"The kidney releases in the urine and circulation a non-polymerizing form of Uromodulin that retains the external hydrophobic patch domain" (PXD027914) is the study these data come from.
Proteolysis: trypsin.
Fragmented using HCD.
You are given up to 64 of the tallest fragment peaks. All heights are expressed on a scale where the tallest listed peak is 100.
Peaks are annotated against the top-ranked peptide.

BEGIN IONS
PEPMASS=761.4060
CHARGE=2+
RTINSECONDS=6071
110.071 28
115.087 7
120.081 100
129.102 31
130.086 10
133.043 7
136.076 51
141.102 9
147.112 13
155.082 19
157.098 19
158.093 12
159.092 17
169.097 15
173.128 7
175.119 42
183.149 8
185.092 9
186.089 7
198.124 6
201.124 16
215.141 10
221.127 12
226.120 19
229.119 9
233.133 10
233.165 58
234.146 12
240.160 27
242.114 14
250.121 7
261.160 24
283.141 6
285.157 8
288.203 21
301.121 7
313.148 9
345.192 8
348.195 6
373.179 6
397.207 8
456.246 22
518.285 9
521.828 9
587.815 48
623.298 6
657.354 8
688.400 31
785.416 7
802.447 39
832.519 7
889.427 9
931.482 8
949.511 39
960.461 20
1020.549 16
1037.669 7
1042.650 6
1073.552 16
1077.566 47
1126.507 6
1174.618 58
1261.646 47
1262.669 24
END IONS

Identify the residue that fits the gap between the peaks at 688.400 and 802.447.
Between the peaks lies a gap of 114.047, matching asparagine (N), for which the residue mass is 114.043.

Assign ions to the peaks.
120.081 (imm(F)), 155.082 (internal PG), 157.098 (internal SP-28), 158.093 (y1-17), 173.128 (internal IS-28), 175.119 (y1), 185.092 (internal SP), 201.124 (internal IS), 215.141 (internal LT), 226.120 (internal PGA), 233.165 (a2), 242.114 (internal SPG), 261.160 (b2), 285.157 (internal NGL), 288.203 (y2), 313.148 (internal SPGA), 348.195 (b3), 518.285 (y4), 587.815 (y11^2), 688.400 (y6), 785.416 (y7-17), 802.447 (y7), 949.511 (y8), 1020.549 (y9), 1077.566 (y10), 1174.618 (y11), 1261.646 (y12)

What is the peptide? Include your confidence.
1) FISPGAFNGLTELR | 99%

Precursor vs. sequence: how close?
theoretical_mz=761.4066; error=-0.8 ppm.

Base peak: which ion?
The peak at m/z 120.081 comes from imm(F), that is, the immonium ion of phenylalanine.

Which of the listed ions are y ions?
y1, y2, y4, y6, y7, y8, y9, y10, y11 and y12.